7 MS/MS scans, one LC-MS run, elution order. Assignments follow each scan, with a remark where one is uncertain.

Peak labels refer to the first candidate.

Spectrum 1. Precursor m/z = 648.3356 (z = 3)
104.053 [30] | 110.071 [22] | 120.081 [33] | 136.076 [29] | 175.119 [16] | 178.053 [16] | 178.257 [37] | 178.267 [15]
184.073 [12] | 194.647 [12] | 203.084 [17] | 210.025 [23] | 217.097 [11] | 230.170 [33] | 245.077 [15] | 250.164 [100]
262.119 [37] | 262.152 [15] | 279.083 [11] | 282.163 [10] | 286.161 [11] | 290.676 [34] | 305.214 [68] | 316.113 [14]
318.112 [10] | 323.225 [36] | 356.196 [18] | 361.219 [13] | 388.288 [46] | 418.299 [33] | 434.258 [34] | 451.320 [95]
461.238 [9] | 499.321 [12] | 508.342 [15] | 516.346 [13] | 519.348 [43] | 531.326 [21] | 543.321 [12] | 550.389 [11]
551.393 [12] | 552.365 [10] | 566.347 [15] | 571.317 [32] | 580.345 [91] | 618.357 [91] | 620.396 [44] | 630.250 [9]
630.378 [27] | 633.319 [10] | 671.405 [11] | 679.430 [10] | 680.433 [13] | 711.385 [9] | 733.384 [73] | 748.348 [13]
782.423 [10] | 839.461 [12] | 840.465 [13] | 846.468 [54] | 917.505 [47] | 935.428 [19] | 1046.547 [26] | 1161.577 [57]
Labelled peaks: y1 175.12, y2 262.15, y3 361.22, y5 531.33, y6 618.36, y7 733.38, y8 846.47, y9 917.51, y10 1046.55, y11 1161.58, b2 580.35, b2++ 290.68, b3 711.39, b3++ 356.20, b4 782.42, b2-CH4SO 516.35, b2-NH3++ 282.16, int(ADE) 316.11, int(MAD) 318.11, M immonium 104.05, cleaved tag 305.21
First choice: K(tmtpro)M(ox)MADEALDSGLVSR
Est. probability: 0.95
Alternatives: none found

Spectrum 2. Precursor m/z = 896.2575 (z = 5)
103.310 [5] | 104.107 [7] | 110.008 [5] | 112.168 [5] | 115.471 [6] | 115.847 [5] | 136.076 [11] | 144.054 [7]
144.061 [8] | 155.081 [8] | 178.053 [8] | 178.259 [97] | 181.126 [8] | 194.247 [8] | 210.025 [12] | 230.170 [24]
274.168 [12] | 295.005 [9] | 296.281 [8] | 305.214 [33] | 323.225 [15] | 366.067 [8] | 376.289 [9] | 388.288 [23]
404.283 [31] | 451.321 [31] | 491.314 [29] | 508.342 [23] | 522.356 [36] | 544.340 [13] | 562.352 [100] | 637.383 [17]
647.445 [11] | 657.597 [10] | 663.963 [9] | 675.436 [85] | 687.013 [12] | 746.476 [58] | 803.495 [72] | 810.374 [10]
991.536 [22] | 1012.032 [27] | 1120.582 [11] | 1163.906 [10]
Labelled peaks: y1 451.32, y2 522.36, y3 637.38, y6 991.54, y7 1120.58, y12++ 1012.03, y22+++ 1163.91, b1 404.28, b2 491.31, b3 562.35, b4 675.44, b5 746.48, b6 803.50, b3-H2O 544.34, a1 376.29, a4 647.45, int(GP) 155.08, cleaved tag 305.21
First choice: (tmtpro)-VSALAGPSSDDENEEESK(tmtpro)PEK(tmtpro)EDEPQEDAK(tmtpro) with an M+1 precursor
Est. probability: 0.80
Alternatives: (tmtpro)-VSALAGPSSDDEN(deam)EEESK(tmtpro)PEK(tmtpro)EDEPQEDAK(tmtpro) (0.10)
Deamidation and a 13C precursor both add about 1 Da.

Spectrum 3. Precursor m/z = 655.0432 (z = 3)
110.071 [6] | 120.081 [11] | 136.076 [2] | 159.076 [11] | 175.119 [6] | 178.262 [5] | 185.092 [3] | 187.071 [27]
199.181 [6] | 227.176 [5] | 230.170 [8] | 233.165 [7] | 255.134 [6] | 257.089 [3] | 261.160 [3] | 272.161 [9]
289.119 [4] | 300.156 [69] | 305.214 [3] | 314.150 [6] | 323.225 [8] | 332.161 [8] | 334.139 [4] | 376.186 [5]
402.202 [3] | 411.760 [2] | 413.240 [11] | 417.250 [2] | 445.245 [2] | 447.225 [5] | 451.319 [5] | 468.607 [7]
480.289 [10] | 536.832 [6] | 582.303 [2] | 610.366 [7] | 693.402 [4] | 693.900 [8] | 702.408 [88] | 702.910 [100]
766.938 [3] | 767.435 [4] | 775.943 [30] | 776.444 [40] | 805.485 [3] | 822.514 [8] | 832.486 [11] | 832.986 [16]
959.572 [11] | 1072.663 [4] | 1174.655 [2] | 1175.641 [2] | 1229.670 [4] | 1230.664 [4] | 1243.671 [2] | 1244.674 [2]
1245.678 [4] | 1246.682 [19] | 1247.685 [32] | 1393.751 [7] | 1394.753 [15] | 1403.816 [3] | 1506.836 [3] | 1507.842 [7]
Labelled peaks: y1 175.12, y4 822.51, y4++ 411.76, y5 959.57, y5++ 480.29, y6 1072.66, y6++ 536.83, y7++ 610.37, y9 1403.82, y9++ 702.41, y10++ 775.94, y11++ 832.49, b2 187.07, b3 300.16, b4 413.24, y4-NH3 805.49, y9-H2O++ 693.40, y9-NH3++ 693.90, y10-H2O++ 766.94, y10-NH3++ 767.44, a2 159.08, a3 272.16, int(PS) 185.09, int(IL-CO) 199.18, int(IL) 227.18, int(LF-CO) 233.17, int(LF) 261.16, int(FPS-H2O) 314.15, int(FPS) 332.16, int(LFPS) 445.25, int(PSFIH) 582.30, H immonium 110.07, F immonium 120.08, cleaved tag 305.21, y9++ 13C 702.91, y10++ 13C 776.44, y11++ 13C 832.99
First choice: DAILFPSFIHSQK(tmtpro)R
Est. probability: 0.65
Alternatives: DALLFPSFIHSQK(tmtpro)R (0.30)
These differ only by I and L, which have the same mass.

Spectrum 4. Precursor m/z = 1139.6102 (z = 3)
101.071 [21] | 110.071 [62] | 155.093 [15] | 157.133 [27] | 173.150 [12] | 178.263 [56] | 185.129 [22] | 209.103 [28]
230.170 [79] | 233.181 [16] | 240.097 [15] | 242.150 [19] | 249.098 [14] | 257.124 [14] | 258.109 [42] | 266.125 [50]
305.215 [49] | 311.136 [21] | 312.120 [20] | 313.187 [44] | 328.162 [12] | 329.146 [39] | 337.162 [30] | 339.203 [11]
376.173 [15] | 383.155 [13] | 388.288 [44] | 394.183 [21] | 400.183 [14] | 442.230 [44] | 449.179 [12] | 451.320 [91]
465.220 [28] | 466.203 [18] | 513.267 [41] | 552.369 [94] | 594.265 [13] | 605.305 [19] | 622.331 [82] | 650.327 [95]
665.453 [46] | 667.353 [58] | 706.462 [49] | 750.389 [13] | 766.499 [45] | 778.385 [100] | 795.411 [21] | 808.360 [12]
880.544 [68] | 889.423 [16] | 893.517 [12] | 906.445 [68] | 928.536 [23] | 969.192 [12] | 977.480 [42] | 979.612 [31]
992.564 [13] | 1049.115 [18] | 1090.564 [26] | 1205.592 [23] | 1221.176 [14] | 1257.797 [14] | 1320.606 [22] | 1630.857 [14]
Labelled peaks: y1 451.32, y2 552.37, y3 665.45, y4 766.50, y5 880.54, y6 979.61, y7++ 706.46, y11++ 928.54, y12++ 992.56, y13++ 1049.12, b2 185.13, b3 313.19, b4 442.23, b5 513.27, b6 650.33, b7 778.39, b8 906.45, b9 977.48, b10 1090.56, b11 1205.59, b8-NH3 889.42, a2 157.13, a6 622.33, a7 750.39, int(AH) 209.10, int(QE-H2O) 240.10, int(LQ) 242.15, int(QQ) 257.12, int(QE) 258.11, int(HQ) 266.13, int(QEA-H2O) 311.14, int(QQA) 328.16, int(QEA) 329.15, int(AHQ) 337.16, int(HQQ) 394.18, int(AHQQ) 465.22, int(QEAH) 466.20, Q immonium 101.07, H immonium 110.07, cleaved tag 305.22
First choice: ALQEAHQQALDDLQAEEDK(tmtpro)VNTLTK(tmtpro)
Est. probability: 0.99
Alternatives: none found

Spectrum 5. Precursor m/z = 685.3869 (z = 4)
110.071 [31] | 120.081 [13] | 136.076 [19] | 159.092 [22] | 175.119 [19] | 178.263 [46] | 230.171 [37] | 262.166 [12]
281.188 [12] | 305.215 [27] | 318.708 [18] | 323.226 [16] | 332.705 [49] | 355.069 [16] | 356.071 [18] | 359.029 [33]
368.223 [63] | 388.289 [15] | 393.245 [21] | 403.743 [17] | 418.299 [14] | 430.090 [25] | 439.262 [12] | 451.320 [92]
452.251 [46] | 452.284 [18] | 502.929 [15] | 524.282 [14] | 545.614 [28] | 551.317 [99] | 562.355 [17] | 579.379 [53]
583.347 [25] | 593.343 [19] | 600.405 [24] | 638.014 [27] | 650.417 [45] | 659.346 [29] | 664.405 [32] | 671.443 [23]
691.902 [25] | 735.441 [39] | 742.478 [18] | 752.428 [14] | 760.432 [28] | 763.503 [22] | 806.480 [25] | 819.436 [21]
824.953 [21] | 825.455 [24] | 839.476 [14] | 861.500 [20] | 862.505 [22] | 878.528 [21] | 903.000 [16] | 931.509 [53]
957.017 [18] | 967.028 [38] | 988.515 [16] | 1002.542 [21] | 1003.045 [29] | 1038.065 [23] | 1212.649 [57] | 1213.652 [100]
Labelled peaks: none made
First choice: not identified

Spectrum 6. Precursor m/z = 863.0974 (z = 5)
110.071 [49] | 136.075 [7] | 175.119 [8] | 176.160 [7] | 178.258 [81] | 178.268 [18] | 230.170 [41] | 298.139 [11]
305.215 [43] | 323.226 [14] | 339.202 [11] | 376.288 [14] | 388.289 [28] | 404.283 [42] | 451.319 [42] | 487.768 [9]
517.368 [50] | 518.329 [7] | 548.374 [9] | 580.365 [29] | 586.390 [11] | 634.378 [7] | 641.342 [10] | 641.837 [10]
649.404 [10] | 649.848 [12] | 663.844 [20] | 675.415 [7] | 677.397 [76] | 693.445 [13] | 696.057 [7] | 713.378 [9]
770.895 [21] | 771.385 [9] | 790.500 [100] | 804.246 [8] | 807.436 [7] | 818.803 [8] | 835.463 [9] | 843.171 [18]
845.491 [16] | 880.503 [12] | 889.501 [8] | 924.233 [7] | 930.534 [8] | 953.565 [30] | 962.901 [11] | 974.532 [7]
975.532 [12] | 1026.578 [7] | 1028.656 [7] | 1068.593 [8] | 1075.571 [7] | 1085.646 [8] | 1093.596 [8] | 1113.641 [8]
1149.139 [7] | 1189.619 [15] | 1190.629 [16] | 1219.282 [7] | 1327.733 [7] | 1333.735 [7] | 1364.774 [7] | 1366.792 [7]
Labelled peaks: y1 451.32, y2 580.37, y3 693.45, y4 790.50, y5 953.57, y9++ 880.50, y16+++ 924.23, b1 404.28, b2 517.37, b3 677.40, b5 845.49, b6 974.53, b7 1075.57, b8 1189.62, b9++ 663.84, b10++ 713.38, b11++ 770.90, b13+++ 696.06, a1 376.29, a3 649.40, int(PAE) 298.14, int(NMEK(tmtpro)) 807.44, H immonium 110.07, Y immonium 136.08, cleaved tag 305.22, b6 13C 975.53, b8 13C 1190.63
First choice: (tmtpro)-VLC(cam)PAETNHVDIK(tmtpro)GPVLVNMEK(tmtpro)YPIEK(tmtpro) with an M+1 precursor
Est. probability: 0.90
Alternatives: (tmtpro)-VLC(cam)PAETNHVDIK(tmtpro)GPVLVN(deam)MEK(tmtpro)YPIEK(tmtpro) (0.10)
Deamidation and a 13C precursor both add about 1 Da.

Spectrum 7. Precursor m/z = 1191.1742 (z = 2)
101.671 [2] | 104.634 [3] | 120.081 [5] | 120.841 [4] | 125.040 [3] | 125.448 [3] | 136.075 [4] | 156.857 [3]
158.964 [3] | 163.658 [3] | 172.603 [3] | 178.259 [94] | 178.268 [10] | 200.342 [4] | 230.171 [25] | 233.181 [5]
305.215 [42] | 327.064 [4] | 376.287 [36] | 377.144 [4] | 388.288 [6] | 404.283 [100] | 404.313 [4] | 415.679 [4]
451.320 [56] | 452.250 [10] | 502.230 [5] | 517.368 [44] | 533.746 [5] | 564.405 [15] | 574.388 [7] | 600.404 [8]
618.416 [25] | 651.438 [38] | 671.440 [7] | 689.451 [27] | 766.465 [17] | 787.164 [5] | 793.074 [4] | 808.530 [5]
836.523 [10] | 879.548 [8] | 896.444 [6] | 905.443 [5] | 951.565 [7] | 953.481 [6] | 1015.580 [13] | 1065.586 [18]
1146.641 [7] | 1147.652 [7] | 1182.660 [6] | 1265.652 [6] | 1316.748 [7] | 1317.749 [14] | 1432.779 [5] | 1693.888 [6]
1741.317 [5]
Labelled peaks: y1 451.32, y2 564.41, y3 651.44, y4 766.47, y5 879.55, b1 404.28, b2 517.37, b3 618.42, b4 689.45, b5 836.52, b3-H2O 600.40, b4-H2O 671.44, a1 376.29, a5 808.53, F immonium 120.08, cleaved tag 305.22
First choice: (tmtpro)-VITAFNEGLN(deam)HLDSLK(tmtpro) with an M+1 precursor
Est. probability: 0.50
Alternatives: (tmtpro)-VITAFN(deam)EGLNHLDSLK(tmtpro) with an M+1 precursor (0.30); (tmtpro)-VITAFNEGLNHLDSLK(tmtpro) with an M+2 precursor (0.05)
Deamidation and a 13C precursor both add about 1 Da.

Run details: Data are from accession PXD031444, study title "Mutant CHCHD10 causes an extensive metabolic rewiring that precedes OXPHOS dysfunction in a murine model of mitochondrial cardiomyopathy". The sample is from Mus musculus. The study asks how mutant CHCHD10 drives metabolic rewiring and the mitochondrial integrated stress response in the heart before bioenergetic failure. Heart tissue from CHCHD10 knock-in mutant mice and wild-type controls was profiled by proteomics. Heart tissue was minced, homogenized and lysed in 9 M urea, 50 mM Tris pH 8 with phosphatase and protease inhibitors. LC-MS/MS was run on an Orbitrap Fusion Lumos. The sample: material: heart. Protease used: trypsin. Fragment spectra were generated by HCD and measured on Orbitrap Fusion Lumos.